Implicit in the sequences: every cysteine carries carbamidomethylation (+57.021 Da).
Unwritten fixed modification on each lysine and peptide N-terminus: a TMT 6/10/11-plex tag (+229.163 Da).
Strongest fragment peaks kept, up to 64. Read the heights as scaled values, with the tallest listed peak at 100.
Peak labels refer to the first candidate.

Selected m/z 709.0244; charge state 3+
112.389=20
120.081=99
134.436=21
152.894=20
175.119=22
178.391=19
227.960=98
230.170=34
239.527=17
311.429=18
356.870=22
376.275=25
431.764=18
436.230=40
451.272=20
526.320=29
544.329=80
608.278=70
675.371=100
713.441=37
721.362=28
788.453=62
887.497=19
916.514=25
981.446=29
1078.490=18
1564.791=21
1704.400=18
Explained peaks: y1 +R 175.119; y3 +FN 436.230; y5 +GD 608.278; y6 +L 721.362; y8 +EM 981.446; b4 544.329; b5 +M 675.371; b6 +L 788.453; b7 +Q 916.514; b4-H2O 526.320; imm. F 120.081; whole tag 230.170
Best candidate: GVASMLQIDEMLGDFNR - 99%
Modified residues: only the fixed ones
Theoretical neutral mass: 2124.0547 Da
Precursor mass error: -1.5 ppm
Cleavages seen: 9 of 16
Organism: Drosophila melanogaster
Order not fixed by the main ion series: G1-S4, I8-D9, E10-M11, G13-D14, F15-N16

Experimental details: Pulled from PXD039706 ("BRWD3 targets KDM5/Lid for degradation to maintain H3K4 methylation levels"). The sample was taken from Drosophila melanogaster. Conditions of this sample: material: embryos; time: 18-24 h after egg laying; extract: anti-HA immunoprecipitation; mixed conditions: BRWD3-HA IP and Oregon-R control IP, 3 replicates each. Protein cleavage by trypsin. Acquired on Orbitrap Fusion with HCD.